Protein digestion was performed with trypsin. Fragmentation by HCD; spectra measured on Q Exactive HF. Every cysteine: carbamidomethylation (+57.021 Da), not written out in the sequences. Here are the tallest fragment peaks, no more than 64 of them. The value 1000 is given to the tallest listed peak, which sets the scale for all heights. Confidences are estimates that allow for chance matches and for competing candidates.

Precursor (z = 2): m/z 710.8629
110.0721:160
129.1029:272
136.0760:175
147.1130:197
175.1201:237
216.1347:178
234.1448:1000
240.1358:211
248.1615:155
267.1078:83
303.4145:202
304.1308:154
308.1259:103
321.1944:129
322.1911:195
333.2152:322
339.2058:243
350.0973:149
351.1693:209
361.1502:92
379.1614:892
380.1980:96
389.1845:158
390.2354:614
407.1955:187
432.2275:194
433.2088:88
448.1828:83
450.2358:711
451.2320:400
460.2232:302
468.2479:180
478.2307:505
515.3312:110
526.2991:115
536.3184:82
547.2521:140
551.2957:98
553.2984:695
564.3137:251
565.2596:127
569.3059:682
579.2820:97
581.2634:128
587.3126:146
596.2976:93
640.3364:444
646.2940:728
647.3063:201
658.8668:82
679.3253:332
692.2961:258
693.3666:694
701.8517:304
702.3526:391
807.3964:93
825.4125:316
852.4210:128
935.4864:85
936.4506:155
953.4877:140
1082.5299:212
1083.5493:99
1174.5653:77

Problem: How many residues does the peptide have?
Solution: The peptide has 13 residues.

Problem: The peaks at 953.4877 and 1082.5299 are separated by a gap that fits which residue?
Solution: The step is 129.0422; glutamate (E) has residue mass 129.0426 and matches it.

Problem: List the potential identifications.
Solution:
1. [Gln->pyro-Glu]-QKVEQNAAPSHTK, 99%

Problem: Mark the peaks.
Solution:
450.2358 → b4-H2O
693.3666 → y7-H2O
569.3059 → y5
640.3364 → y6
702.3526 → prec-NH3^2+
825.4125 → y8
701.8517 → prec-H2O^2+
129.1029 → y1-H2O
339.2058 → b3
1082.5299 → y10
240.1358 → b2
147.1130 → y1
468.2479 → b4
110.0721 → Imm-H
936.4506 → y9-NH3
248.1615 → y2
953.4877 → y9
321.1944 → b3-H2O
852.4210 → b8
551.2957 → y5-H2O
579.2820 → b5-NH3
596.2976 → b5
807.3964 → y8-H2O
935.4864 → y9-H2O

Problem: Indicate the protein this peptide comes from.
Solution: Small ribosomal subunit protein uS11m (MRPS11, P82912), residues 47 to 59.